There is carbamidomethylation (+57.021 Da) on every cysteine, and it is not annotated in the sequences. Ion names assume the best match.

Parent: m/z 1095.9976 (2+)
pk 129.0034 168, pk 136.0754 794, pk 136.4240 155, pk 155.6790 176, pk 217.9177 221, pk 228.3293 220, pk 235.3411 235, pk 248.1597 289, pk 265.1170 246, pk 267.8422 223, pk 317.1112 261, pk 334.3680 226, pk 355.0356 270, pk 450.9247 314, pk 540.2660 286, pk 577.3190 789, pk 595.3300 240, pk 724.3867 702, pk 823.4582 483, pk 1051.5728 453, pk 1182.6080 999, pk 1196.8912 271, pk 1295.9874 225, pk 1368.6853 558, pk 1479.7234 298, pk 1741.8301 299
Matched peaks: 248.1597 y2 | 577.3190 y5 | 724.3867 y6 | 823.4582 y7 | 1051.5728 y9 | 1182.6080 y10 | 1368.6853 y11 | 1479.7234 y12-NH3 | 265.1170 int(YT) | 136.0754 imm Y
Best candidate: ADYTDEQWMDIVFSELTK (0.90)
Modified residues: none
Calculated mass: 2189.9827 Da
Matched intensity: 60%

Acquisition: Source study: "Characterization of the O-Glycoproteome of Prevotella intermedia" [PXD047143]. Sample: Prevotella intermedia ATCC 25611 = DSM 20706. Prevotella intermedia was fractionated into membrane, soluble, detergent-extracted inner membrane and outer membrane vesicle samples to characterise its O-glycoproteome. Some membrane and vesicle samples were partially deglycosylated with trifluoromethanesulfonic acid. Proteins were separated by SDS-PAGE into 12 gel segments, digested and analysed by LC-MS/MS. Experimental condition: strain: ATCC 25611. Digestion: trypsin. The data come from Orbitrap Fusion Lumos.